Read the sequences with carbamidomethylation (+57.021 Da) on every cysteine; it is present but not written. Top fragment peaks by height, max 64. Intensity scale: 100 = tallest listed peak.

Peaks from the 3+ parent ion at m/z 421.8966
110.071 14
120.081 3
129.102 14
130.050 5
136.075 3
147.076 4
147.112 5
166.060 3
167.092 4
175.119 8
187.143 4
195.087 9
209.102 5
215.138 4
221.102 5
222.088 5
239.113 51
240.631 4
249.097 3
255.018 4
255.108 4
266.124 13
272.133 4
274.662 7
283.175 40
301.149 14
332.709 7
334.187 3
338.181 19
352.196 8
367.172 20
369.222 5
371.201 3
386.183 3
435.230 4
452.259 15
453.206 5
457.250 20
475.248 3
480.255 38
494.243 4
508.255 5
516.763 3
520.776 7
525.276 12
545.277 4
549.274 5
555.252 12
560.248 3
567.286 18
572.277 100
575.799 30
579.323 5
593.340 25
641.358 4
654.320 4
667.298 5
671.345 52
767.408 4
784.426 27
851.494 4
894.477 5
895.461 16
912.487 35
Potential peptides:
- ITHQIVDRPGQ, probability 0.99
Modifications: none
Elemental formula: C54H90N18O17
Matched intensity: 73%
Bonds covered: 9 of 10
Species: Homo sapiens
Observed mass: 1262.668 Da
Order not fixed by the main ion series: P9-G10
Explained peaks: {"y5": 572.28, "y6": 671.35, "int. TH": 239.11, "b4": 480.26, "y8": 912.49, "y10(2+)": 575.80, "y7": 784.43, "b5": 593.34, "int. THQ": 367.17, "y4": 457.25, "y10-NH3(2+)": 567.29, "y8-NH3": 895.46, "a4": 452.26, "y3": 301.15, "imm H": 110.07, "int. HQ": 266.12, "y9(2+)": 525.28, "y5-NH3": 555.25, "b3": 352.20, "y1-NH3": 130.05, "int. TH-H2O": 221.10, "y8-H2O": 894.48, "b4(2+)": 240.63, "y1": 147.08, "y7-NH3": 767.41, "y6-NH3": 654.32, "a2": 187.14, "int. DR": 272.13, "b2": 215.14, "y9-NH3(2+)": 516.76, "b3-H2O": 334.19, "int. VDR": 371.20}

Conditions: Derived from Homo sapiens. Note that fragmentation was by HCD.